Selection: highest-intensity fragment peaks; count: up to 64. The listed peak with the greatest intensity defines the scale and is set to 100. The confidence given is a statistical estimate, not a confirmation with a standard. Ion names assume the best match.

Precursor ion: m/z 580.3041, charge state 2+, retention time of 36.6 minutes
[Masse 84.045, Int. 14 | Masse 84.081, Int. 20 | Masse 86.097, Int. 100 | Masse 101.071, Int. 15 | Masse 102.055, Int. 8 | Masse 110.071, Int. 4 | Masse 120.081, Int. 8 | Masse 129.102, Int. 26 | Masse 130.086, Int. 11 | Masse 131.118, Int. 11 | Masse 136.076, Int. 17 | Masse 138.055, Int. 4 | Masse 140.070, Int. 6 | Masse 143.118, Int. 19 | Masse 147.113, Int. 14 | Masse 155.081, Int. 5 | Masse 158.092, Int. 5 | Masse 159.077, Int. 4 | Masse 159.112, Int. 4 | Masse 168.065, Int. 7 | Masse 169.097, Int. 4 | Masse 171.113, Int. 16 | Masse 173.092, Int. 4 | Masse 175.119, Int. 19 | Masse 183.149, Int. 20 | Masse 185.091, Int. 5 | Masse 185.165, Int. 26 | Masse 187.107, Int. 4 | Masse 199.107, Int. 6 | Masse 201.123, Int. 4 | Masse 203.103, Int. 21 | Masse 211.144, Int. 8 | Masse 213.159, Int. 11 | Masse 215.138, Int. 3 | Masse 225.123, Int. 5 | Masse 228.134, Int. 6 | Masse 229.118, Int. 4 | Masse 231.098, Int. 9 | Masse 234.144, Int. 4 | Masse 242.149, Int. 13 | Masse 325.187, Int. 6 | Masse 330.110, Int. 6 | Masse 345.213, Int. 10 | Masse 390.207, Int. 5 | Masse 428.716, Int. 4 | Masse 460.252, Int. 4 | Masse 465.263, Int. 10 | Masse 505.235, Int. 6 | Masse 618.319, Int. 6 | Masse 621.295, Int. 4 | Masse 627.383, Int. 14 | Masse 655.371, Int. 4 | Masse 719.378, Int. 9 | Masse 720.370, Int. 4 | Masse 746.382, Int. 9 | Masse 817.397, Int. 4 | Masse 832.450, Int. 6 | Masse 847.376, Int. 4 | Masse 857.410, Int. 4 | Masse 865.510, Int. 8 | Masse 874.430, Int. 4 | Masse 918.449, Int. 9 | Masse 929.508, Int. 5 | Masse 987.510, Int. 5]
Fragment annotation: [(86.097, "immonium L/I"), (129.102, "y1-H2O"), (203.103, "a2"), (84.081, "immonium K-NH3"), (84.045, "immonium E-H2O"), (147.113, "y1"), (130.086, "y1-NH3"), (345.213, "y3"), (465.263, "y8²⁺"), (719.378, "y6"), (231.098, "b2"), (102.055, "immonium E"), (865.510, "y8-CH4SO"), (325.187, "internal-PLN"), (832.450, "y7"), (929.508, "y8")]
Assignment: TEPLNLM[Oxidation]PTK
Certainty: secure, 98%
PTMs: oxidation on M7 | Mass error: -1.6 ppm | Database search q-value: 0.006 | From protein: Uncharacterized protein (PANT1444_LOCUS13363, A0A7S0HQT4) | Location: 286-295 | Species: Phaeocystis antarctica | Residues the ladder does not order: T1-E2, N5-M7, P8-T9

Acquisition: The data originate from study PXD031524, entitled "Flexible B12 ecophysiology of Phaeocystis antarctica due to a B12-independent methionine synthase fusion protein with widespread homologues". Sampled organism(s): Phaeocystis antarctica. Proteins were digested with trypsin. Mass spectrometer: Q Exactive.